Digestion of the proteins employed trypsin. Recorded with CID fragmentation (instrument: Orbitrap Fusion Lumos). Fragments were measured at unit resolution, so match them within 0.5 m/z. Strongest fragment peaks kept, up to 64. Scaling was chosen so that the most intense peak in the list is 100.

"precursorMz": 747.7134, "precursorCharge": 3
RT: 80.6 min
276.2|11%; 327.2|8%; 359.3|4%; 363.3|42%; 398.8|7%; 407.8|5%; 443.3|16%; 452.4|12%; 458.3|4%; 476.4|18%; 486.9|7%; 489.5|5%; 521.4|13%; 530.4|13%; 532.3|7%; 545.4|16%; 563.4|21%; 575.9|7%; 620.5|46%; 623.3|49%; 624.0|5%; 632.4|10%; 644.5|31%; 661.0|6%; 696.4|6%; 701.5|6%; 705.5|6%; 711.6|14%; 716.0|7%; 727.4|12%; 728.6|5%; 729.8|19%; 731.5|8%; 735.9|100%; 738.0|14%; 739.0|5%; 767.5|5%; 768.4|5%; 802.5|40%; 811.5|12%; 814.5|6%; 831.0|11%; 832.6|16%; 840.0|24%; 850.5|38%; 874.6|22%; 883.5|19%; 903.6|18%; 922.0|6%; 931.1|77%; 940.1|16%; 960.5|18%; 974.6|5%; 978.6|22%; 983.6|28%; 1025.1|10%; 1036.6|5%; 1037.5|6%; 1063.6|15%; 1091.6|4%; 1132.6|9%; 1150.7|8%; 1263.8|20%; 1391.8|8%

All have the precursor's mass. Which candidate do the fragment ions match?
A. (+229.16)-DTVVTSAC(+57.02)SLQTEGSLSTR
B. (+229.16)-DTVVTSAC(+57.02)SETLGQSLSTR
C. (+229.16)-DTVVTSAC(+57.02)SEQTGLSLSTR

Best fit: A
The number of matched b and y ions is 18 for A, 12 for B and 12 for C.

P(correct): 99%
Ions assigned:
931.1,b16-H2O^2+
623.3,b10-H2O^2+
620.5,y6
363.3,y3
802.5,b13-H2O^2+
850.5,y8
644.5,b4
983.6,b17^2+
840.0,b14^2+ or y16-H2O^2+
874.6,b15-H2O^2+
978.6,y9
563.4,y5
1263.8,b10
883.5,b15^2+
903.6,b7
476.4,y4
960.5,y9-H2O
940.1,b16^2+ or y18-H2O^2+
832.6,b6
545.4,b3
1063.6,b8
738.0,b12-H2O^2+
452.4,b7^2+
727.4,b5-H2O
811.5,b13^2+
831.0,b14-H2O^2+
276.2,y2
632.4,b10^2+
1025.1,b18-H2O^2+
1132.6,b9-H2O
1150.7,b9
1391.8,b11
731.5,y7-H2O
532.3,b8^2+
575.9,b9^2+
814.5,b6-H2O
661.0,y12-H2O^2+
705.5,y13^2+
974.6,b17-H2O^2+
728.6,b5-H2O isotope
1091.6,y10
458.3,y4-H2O